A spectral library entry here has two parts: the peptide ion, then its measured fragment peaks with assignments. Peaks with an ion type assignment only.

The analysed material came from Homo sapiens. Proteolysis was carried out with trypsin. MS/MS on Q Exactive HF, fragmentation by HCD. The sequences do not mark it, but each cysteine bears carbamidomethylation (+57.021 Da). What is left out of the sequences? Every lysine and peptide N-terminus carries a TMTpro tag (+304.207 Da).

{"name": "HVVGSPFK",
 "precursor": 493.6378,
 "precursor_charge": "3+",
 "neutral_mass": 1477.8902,
 "mass": [442.274, 451.321, 598.390, 541.343, 221.641, 695.443, 414.279, 271.175, 217.134, 110.072, 305.215, 348.224, 839.496, 640.411, 513.348, 120.081, 697.433, 157.097, 766.455, 349.220, 383.731, 784.467, 320.709, 756.474, 782.476, 245.129, 185.092, 821.486, 145.061, 171.149, 244.129, 299.698, 199.144, 226.119],
 "ab": [999, 459, 311, 272, 236, 225, 175, 135, 119, 93, 85, 84, 78, 68, 60, 53, 51, 45, 40, 40, 37, 28, 28, 27, 23, 23, 20, 20, 19, 19, 15, 13, 13, 13],
 "annotation": ["b1", "y1", "y2", "b2", "b1++", "y3", "a1", "b2++", "internal PF-CO", "imm. H", "whole tag", "y3++", "y5", "b3", "a2", "imm. F", "b4", "internal VG", "b5-H2O", "b4++", "b5-H2O++", "b5", "b3++", "a5", "y4", "internal PF", "internal SP", "y5-H2O", "internal GS", "internal VV-CO", "internal VGS", "y2++", "internal VV", "internal VGS-H2O"]}
ID confidence: 99%

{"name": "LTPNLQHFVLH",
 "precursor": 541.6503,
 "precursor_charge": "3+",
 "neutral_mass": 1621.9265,
 "mass": [110.072, 156.077, 519.347, 418.299, 730.443, 971.586, 269.161, 285.135, 212.103, 384.203, 501.336, 554.826, 843.527, 101.071, 515.299, 305.215, 497.287, 390.304, 652.358, 257.140, 368.229, 120.081, 326.682, 413.194, 325.188, 251.150, 815.533, 702.448, 491.352, 628.361, 247.144, 546.316, 266.125, 763.393, 954.561, 526.280, 453.247, 737.375, 379.210, 219.150, 590.308, 242.150, 677.894, 184.108, 382.201, 512.263, 238.131, 712.431, 943.590],
 "ab": [999, 857, 583, 315, 291, 166, 155, 127, 127, 112, 100, 90, 83, 74, 69, 66, 66, 65, 61, 56, 53, 47, 43, 43, 36, 36, 34, 34, 30, 30, 29, 29, 27, 23, 21, 20, 19, 19, 18, 18, 18, 15, 12, 12, 12, 11, 11, 10, 10],
 "annotation": ["imm. H", "y1", "b2", "b1", "b4", "b6", "y2", "internal HF", "internal PN", "internal HFV", "b2-H2O", "b7++", "b5", "imm. Q", "y4", "whole tag", "y4-H2O", "a1", "y5", "internal HF-CO", "y3", "imm. F", "y5++", "internal QHF", "internal PNL", "y2-H2O", "a5", "a4", "a2", "b8++", "internal FV", "b7-NH3++", "internal QH", "y6-NH3", "b6-NH3", "internal LQHF", "internal PNLQ", "internal PNLQHF", "internal LQH", "internal FV-CO", "internal PNLQH", "internal LQ", "b9++", "internal PN-CO", "y6-NH3++", "internal QHFV", "internal QH-CO", "b4-H2O", "a6"]}
ID confidence: 99%